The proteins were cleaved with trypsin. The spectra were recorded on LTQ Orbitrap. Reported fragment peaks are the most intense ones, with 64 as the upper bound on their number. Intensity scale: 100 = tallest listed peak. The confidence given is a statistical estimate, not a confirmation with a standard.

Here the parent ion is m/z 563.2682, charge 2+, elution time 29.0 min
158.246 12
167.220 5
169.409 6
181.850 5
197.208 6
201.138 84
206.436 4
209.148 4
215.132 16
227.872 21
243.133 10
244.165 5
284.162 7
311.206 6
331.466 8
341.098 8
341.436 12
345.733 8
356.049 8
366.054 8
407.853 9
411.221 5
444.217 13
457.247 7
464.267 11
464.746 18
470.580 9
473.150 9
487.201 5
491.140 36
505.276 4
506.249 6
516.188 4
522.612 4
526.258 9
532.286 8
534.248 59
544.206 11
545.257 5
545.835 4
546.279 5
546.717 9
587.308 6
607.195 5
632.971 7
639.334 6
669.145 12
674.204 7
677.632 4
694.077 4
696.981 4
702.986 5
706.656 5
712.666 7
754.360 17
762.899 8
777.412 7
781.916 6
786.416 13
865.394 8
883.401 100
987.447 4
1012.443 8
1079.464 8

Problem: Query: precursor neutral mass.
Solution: 1124.522 Da, the result of (m/z minus 1.00728) times 2.

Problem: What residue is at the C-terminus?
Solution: Lysine (K).

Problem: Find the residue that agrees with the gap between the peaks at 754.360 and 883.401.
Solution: The peaks are 129.041 apart, matching glutamate (E) with residue mass 129.043.

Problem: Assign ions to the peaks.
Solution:
y3 +YTK 411.221
y5 +LD 639.334
y6 +N[+0.9840] 754.360
y7 +E 883.401
y8 +Q[+0.9840] 1012.443
b2 +LQ[+0.9840] 243.133
b4 +EN[+0.9840] 487.201
y7-H2O 865.394

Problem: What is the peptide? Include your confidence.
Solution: LQ[+0.9840]EN[+0.9840]LDYTK
Confidence: very high

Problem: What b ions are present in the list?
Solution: b2 and b4.

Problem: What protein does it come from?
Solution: Lipocalin/cytosolic fatty-acid binding domain-containing protein (A0A8R2R486), residues 29 to 37.

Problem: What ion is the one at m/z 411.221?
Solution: Ion y3 is the peak at m/z 411.221: the last 3 residues (YTK), charge 1+.